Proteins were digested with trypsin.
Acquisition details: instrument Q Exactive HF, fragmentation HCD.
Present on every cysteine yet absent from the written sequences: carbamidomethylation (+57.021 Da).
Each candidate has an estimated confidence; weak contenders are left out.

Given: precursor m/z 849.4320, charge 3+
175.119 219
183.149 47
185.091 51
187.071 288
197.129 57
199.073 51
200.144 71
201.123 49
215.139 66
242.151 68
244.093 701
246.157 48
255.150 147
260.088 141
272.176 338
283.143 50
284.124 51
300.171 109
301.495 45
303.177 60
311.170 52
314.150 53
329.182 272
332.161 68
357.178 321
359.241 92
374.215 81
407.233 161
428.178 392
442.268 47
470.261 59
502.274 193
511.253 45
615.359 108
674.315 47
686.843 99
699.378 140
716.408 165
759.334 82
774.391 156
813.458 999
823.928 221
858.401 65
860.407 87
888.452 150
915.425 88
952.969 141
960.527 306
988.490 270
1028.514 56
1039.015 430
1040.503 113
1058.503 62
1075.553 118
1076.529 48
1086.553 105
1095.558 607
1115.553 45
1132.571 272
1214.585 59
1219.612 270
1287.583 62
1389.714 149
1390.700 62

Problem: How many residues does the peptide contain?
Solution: Residues: 25.

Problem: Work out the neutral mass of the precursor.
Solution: The m/z less the proton mass (1.00728), all multiplied by 3, is 2545.274 Da.

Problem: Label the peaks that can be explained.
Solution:
ion	m/z
y1	175.119
internal PS	185.091
internal TI-18	197.129
internal LS	201.123
internal TI	215.139
internal IQ	242.151
internal AGD	244.093
y2	246.157
internal SGD	260.088
a2	272.176
b2	300.171
y3	303.177
internal PSF-18	314.150
internal PSF	332.161
y4	374.215
y8(2+)	407.233
internal PSAGD	428.178
y5	502.274
y6	615.359
y14-17(2+)	686.843
y7-17	699.378
y7	716.408
y8	813.458
y9	960.527
b10	1058.503
y10	1075.553
y11-17	1115.553
y11	1132.571
b12	1214.585
y12	1219.612
y14	1389.714

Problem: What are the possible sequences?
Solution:
1) WLPSAGDPSFVGLSGDFPTIQAGAR [0.99]